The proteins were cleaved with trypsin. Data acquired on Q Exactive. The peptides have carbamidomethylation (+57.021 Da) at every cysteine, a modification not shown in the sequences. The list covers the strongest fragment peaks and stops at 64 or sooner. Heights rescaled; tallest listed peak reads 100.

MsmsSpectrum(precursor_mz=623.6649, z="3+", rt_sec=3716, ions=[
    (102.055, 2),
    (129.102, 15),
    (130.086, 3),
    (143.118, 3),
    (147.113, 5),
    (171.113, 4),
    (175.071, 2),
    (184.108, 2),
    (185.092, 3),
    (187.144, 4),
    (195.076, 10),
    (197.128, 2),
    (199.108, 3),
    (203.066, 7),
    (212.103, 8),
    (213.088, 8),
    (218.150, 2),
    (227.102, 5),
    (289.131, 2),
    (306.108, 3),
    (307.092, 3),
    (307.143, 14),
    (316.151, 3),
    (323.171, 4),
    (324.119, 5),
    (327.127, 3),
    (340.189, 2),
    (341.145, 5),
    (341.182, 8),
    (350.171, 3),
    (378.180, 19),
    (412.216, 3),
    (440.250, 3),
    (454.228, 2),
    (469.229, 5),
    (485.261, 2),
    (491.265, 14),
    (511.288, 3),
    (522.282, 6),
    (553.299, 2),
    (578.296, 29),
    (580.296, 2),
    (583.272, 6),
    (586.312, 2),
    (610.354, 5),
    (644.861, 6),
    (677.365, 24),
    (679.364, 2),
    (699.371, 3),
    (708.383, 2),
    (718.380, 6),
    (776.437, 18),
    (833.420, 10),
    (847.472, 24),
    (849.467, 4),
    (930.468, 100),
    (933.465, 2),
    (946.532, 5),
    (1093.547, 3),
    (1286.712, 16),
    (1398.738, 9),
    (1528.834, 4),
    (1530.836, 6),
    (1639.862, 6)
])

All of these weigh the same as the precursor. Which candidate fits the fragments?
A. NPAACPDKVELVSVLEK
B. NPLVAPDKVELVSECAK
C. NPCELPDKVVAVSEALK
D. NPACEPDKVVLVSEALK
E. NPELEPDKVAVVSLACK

E, peptide NPELEPDKVAVVSLACK. The counts of b and y ions that match are 2 for A, 4 for B, 2 for C, 2 for D and 17 for E.

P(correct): 99%
Peak labels:
147.113 y(1)
307.143 y(2)
378.180 y(3)
491.265 y(4)
578.296 y(5)
677.365 y(6)
776.437 y(7)
847.472 y(8)
946.532 y(9)
1286.712 y(12)
708.383 y(13)++
1528.834 y(14)
553.299 y(15)+++
212.103 b(2)
341.145 b(3)
454.228 b(4)
583.272 b(5)
1093.547 b(10)
129.102 y(1)-H2O
130.086 y(1)-NH3
289.131 y(2)-H2O
1398.738 y(13)-NH3
699.371 y(13)-H2O++
1639.862 y(15)-H2O
195.076 b(2)-NH3
324.119 b(3)-NH3
184.108 a(2)
143.118 int. VA-CO
171.113 int. VA
185.092 int. PD-CO
199.108 int. PE-CO
213.088 int. PD
227.102 int. PE
340.189 int. PEL
341.182 int. PDK
440.250 int. PDKV
469.229 int. PELE
511.288 int. PDKVA
610.354 int. PDKVAV
102.055 E immonium